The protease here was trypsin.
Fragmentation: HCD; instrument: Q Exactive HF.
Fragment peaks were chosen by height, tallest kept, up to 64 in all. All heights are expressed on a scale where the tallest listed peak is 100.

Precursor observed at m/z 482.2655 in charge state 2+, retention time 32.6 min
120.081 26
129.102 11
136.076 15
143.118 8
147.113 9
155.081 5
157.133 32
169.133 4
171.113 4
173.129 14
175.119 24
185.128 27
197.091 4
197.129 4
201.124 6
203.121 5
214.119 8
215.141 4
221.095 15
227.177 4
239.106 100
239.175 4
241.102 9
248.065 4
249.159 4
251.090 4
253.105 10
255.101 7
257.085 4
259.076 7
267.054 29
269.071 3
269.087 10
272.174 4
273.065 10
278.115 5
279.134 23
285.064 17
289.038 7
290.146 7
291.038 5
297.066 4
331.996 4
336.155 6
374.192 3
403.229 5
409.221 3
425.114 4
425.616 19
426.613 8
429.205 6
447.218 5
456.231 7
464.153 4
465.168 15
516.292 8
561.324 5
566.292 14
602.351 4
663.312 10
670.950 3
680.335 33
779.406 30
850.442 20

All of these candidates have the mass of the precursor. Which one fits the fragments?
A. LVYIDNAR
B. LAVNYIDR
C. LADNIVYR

It is B, LAVNYIDR.

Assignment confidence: confident
Peak labels: {"immonium Y": 136.076, "a2": 157.133, "y1": 175.119, "b2": 185.128, "y2": 290.146, "y3": 403.229, "y4": 566.292, "y5-NH3": 663.312, "y5": 680.335, "y6": 779.406, "y7": 850.442}